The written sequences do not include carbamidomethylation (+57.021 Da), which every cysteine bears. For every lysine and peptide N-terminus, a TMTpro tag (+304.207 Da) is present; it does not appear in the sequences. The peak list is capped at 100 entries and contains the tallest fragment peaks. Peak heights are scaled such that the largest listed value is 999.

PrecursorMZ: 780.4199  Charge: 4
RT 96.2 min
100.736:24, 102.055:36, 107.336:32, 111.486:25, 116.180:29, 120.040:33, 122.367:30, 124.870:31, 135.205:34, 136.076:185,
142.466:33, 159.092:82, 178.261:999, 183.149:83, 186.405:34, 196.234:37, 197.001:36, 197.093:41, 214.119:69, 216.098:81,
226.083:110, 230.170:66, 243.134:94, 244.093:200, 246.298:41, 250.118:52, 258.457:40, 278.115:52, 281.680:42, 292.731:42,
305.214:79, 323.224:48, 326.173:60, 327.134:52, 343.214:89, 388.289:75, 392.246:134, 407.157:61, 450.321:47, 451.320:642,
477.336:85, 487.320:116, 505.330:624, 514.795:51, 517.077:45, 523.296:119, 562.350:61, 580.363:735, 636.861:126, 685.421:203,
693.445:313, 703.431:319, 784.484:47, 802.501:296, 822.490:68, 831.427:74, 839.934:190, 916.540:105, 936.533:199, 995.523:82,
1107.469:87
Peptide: SIPTVNENLENYYLEVNELEK
Match confidence: high
Also possible: none close
Chemical formula: C127[13C]14H222N28[15N]4O46 | Matched intensity: 64% | Protein match: Lumican (Lum, P51885) | Position in protein: 268-288 | Protein's organism: Mus musculus | Residues whose order the peaks leave open: P3-T4, E7-V16
Assigned peaks: 102.055 [Imm-E]; 136.076 [Imm-Y]; 214.119 [int VN]; 216.098 [int NE-CO]; 226.083 [int NE-H2O]; 243.134 [int LE]; 244.093 [int NE]; 250.118 [int NY-CO]; 278.115 [int NY]; 281.680 [y2-H2O++]; 305.214 [whole tag]; 327.134 [int YY]; 392.246 [b1+]; 407.157 [int ENY]; 451.320 [y1+]; 477.336 [a2+]; 487.320 [b2-H2O+]; 505.330 [b2+]; 562.350 [y2-H2O+]; 580.363 [y2+]; 685.421 [b4-H2O+]; 693.445 [y3+]; 703.431 [b4+]; 784.484 [b5-H2O+]; 802.501 [b5+]; 822.490 [y4+]; 916.540 [b6+]; 936.533 [y5+]

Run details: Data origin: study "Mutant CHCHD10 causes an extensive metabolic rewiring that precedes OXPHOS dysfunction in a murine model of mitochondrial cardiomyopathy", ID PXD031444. In terms of species, the sample is from Mus musculus. Sample details: material: heart. The digest was prepared with trypsin. Fragmentation was carried out by HCD, with Orbitrap Fusion Lumos as the instrument.